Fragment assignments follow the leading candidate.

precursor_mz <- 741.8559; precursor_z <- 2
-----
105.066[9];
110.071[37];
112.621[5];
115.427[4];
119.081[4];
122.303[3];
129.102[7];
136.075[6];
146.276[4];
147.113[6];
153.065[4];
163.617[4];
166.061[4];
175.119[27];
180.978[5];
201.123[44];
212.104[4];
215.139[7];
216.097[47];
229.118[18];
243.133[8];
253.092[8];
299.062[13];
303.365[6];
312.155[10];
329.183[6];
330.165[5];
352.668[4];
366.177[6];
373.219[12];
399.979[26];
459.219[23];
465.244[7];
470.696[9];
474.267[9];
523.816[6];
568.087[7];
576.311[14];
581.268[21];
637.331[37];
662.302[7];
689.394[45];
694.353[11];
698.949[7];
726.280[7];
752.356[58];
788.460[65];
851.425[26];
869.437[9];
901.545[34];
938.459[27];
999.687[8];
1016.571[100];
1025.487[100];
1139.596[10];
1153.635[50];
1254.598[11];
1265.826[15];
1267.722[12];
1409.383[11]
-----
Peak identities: y_1 +R at 175.12; y_3 +PT at 373.22; y_4 +T at 474.27; y_5 +Y at 637.33; y_6 +D at 752.36; y_7 +V at 851.43; y_8 +S at 938.46; y_9 +S at 1025.49; y_11 +TQ at 1254.60; b_2 +DL at 229.12; b_3 +T at 330.17; b_3-H2O at 312.16; a_2 at 201.12; imm. Y at 136.08
Possible identities: {"DLTQSSVDYTPTR": "near certain"}
Chemical formula: C62H99N17O25; Precursor mass error: -1.7 ppm; Backbone bonds with an ion: 10 of 12; Protein match: Putative peptide chain release factor (G4VBH6); Protein positions: 175-187; Precursor neutral mass: 1481.697 Da; Order not shown by the fragments: D1-L2, P11-T12
Likely interfering peptide: SQIHDIVLVGGSTR (2+), giving b_2 at 216.10; b_3 at 329.18; y_6 at 576.31; b_5 at 581.27; y_7 at 689.39; b_6 at 694.35; y_8 at 788.46; y_9 at 901.55; y_10 at 1016.57; y_11 at 1153.64

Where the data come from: The sample was sourced from Schistosoma mansoni. Reanalysis of shotgun proteomics data from dissected esophageal fragments of adult Schistosoma mansoni worms, aimed at characterising esophageal gland proteins (such as MEG proteins) as potential vaccine antigens. The original design compared esophageal fragments with the posterior male body as a reference proteome. The sample: material: esophageal fragment of adult worm; time: adult, 45 days after mouse infection. The protein sample was treated with trypsin for digestion. Data acquired on Q Exactive HF.